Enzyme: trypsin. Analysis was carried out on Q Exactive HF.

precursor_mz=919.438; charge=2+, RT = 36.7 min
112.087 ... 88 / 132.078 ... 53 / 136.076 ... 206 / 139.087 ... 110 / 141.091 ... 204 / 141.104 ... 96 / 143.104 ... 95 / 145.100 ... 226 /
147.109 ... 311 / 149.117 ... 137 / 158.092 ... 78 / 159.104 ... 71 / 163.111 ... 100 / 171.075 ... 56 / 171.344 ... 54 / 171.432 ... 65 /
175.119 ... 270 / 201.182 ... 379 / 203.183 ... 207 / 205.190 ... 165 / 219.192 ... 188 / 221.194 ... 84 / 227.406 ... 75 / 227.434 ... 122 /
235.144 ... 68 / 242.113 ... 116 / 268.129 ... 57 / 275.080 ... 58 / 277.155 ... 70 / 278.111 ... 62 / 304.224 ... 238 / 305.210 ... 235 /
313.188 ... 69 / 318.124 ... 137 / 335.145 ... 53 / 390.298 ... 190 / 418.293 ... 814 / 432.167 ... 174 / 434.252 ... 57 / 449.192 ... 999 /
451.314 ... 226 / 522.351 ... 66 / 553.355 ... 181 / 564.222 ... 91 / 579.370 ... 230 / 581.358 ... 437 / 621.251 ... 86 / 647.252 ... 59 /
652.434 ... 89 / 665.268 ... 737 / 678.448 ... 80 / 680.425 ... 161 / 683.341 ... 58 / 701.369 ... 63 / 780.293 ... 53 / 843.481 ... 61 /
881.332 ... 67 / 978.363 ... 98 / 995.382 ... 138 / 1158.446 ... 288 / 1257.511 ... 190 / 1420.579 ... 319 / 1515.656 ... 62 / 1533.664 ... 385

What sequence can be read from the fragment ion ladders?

The neutral mass is 1836.861 Da for the 2+ precursor at m/z 919.438.

y series, reading in from the C-terminus, initial value water plus a proton (19.018):
y1 175.119: +156.101 = R
y2 335.145: +160.026 = C(+57.02)
y3 449.192: +114.047 = N
y4 564.222: +115.030 = D
y5 665.268: +101.046 = T
y6 780.293: +115.025 = D
y7 881.332: +101.039 = T
y8 995.382: +114.050 = N
y9 1158.446: +163.064 = Y
y10 1257.511: +99.065 = V
y11 1420.579: +163.068 = Y
From the last y ion to the intact peptide (MH+): 417.29 = L/I with the terminal +304.21

b series read N-terminus first; origin at a proton (1.007):
b1 418.293: +417.286 = L/I with the terminal +304.21
b2 581.358: +163.065 = Y
b3 680.425: +99.067 = V
b4 843.481: +163.056 = Y

It matches (itraq8)-LYVYNTDTDNC(cam)R, which is 1836.862 Da by calculation. Note that the steps do not separate L from I.

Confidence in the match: 0.99
Peaks accounted for:
| m/z | ion |
|---|---|
| 112.087 | immonium R-NH3 |
| 136.076 | immonium Y |
| 158.092 | y1-NH3 |
| 175.119 | y1 |
| 275.080 | internal-NC(cam) |
| 278.111 | internal-YN |
| 305.210 | tag ion |
| 318.124 | y2-NH3 |
| 335.145 | y2 |
| 390.298 | a1 |
| 418.293 | b1 |
| 432.167 | y3-NH3 |
| 449.192 | y3 |
| 564.222 | y4 |
| 581.358 | b2 |
| 647.252 | y5-H2O |
| 652.434 | a3 |
| 665.268 | y5 |
| 680.425 | b3 |
| 780.293 | y6 |
| 843.481 | b4 |
| 881.332 | y7 |
| 978.363 | y8-NH3 |
| 995.382 | y8 |
| 1158.446 | y9 |
| 1257.511 | y10 |
| 1420.579 | y11 |